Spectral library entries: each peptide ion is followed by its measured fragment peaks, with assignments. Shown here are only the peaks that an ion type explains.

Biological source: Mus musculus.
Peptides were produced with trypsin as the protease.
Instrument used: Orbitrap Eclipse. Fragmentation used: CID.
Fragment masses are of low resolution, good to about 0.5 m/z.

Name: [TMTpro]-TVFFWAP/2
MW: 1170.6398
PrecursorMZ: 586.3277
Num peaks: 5
187.08 14 y2
373.22 5 y3
799.47 23 b4
985.56 52 b5
1056.64 100 b6
Conf.: 99%